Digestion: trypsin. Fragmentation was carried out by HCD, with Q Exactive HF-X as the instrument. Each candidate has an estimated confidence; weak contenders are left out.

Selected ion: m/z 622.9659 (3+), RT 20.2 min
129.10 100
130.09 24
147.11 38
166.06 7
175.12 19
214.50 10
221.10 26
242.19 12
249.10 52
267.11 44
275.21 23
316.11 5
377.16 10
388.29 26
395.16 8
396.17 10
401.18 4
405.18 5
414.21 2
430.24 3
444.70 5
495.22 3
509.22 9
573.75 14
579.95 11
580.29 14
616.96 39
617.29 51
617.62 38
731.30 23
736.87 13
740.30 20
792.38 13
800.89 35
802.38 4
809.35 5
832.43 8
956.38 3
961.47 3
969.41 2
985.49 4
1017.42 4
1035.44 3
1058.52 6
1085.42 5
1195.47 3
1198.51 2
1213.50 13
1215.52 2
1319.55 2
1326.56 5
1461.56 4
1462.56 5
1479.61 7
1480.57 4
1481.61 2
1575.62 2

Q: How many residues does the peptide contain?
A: 15 residues.

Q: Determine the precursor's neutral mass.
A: By the relation M = (m/z − 1.00728) × 3, M is 1865.876 Da.

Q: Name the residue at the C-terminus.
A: K, lysine.

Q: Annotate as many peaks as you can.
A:
y(1) 147.11
y(2) 275.21
y(3) 388.29
y(7) 832.43
y(12)^2 736.87
y(13)^2 800.89
y(14)^3 579.95
b(2) 267.11
b(3) 395.16
b(6) 809.35
b(6)^2 405.18
b(12) 1479.61
b(12)^2 740.30
y(1)-H2O 129.10
y(1)-NH3 130.09
y(13)-NH3^2 792.38
b(2)-H2O 249.10
b(3)-H2O 377.16
b(6)-H2O^2 396.17
b(7)-H2O^2 444.70
b(8)-H2O^2 509.22
b(9)-H2O^2 573.75
b(12)-NH3 1462.56
b(12)-H2O^2 731.30
parent-H2O^3 616.96
parent-NH3^3 617.29
int. IK 242.19
int. AED 316.11
int. QER 414.21
y(14)^3 isotope 580.29

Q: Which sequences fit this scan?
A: EHQEREPEEAEDIKK, firm